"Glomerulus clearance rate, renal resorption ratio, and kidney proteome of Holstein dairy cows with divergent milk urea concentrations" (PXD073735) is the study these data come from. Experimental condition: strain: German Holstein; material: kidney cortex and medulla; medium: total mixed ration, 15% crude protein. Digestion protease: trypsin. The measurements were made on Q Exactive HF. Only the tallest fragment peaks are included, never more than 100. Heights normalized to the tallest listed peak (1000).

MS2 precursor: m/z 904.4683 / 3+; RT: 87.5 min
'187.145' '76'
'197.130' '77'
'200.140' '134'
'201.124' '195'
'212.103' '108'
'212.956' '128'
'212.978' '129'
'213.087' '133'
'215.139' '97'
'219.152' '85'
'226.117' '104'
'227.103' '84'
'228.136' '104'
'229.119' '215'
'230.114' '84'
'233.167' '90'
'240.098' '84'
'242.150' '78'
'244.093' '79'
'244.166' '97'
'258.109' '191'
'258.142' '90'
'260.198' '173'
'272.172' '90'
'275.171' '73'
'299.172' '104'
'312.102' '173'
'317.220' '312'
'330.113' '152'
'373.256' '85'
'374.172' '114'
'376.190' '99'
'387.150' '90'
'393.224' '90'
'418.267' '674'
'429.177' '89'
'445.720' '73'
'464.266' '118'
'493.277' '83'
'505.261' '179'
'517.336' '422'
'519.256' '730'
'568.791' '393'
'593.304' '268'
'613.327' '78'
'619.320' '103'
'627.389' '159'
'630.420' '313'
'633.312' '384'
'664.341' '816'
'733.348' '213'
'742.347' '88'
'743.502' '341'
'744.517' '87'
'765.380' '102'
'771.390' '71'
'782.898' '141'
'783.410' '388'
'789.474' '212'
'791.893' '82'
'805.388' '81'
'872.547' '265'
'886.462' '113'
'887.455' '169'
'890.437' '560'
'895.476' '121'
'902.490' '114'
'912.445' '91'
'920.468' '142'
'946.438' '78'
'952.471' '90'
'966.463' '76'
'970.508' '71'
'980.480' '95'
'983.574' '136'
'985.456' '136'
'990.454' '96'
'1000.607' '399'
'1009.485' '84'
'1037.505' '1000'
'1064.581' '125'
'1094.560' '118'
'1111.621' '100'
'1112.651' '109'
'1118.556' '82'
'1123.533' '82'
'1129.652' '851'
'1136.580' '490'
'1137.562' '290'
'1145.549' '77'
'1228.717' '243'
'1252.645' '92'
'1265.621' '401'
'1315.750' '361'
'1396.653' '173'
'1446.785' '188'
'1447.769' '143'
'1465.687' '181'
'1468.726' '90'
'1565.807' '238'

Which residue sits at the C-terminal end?
Lysine, i.e. K.

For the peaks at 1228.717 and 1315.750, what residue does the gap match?
The difference is 87.033, which corresponds to serine (S), residue mass 87.032.

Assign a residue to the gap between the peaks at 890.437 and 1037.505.
The gap is 147.068, which matches phenylalanine (F), residue mass 147.068.

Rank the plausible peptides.
AAIHAEAPEFVEMSVEQEILVTGIK (prob. 0.99)

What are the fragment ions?
mz,ion
201.124,y(4)-NH3^2+
227.103,internal-PE
229.119,internal-VE
230.114,internal-EQ-CO
240.098,internal-EQ-H2O
258.109,internal-EQ
260.198,y(2)
317.220,y(3)
374.172,internal-PEF
376.190,internal-EFV
387.150,internal-EQE
393.224,b(4)
418.267,y(4)
445.720,b(9)^2+
464.266,b(5)
517.336,y(5)
519.256,b(10)^2+
568.791,b(11)^2+
593.304,b(6)
630.420,y(6)
633.312,b(12)^2+
664.341,b(7)
733.348,b(14)-H2O^2+
742.347,b(14)^2+
743.502,y(7)
791.893,b(15)^2+
872.547,y(8)
890.437,b(9)
902.490,y(16)-H2O^2+
983.574,y(9)-NH3
1000.607,y(9)
1037.505,b(10)
1118.556,b(11)-H2O
1129.652,y(10)
1136.580,b(11)
1228.717,y(11)
1265.621,b(12)
1315.750,y(12)
1396.653,b(13)
1446.785,y(13)
1465.687,b(14)-H2O

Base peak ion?
The ion observed at m/z 1037.505 is b(10). It represents the first 10 residues (AAIHAEAPEF), charge 1+.